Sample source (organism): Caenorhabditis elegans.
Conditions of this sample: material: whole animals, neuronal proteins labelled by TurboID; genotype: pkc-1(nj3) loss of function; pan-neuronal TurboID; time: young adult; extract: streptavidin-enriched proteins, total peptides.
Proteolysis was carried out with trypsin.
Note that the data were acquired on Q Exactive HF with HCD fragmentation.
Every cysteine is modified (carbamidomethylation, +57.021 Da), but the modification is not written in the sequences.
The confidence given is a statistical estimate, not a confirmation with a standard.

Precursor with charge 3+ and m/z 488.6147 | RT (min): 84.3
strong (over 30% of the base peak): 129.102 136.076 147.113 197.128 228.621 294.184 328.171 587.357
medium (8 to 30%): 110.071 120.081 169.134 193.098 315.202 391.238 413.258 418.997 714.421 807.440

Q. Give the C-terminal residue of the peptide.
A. That is lysine (K).

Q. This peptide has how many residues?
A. 13 residues in total.

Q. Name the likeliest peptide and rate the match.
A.
1) KKSAEIGYPVMLK (firm, 99%)

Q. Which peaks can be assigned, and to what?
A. [(147.11, "y1"), (391.24, "y3"), (587.36, "y5"), (294.18, "y5^2"), (807.44, "y7"), (129.10, "b2^2"), (714.42, "b7"), (169.13, "internal PV-CO"), (197.13, "internal PV"), (328.17, "internal PVM"), (136.08, "imm Y")]

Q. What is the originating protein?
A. Methylcrotonoyl-CoA carboxylase subunit alpha, mitochondrial (mccc-1, O45430), residues 163 to 175.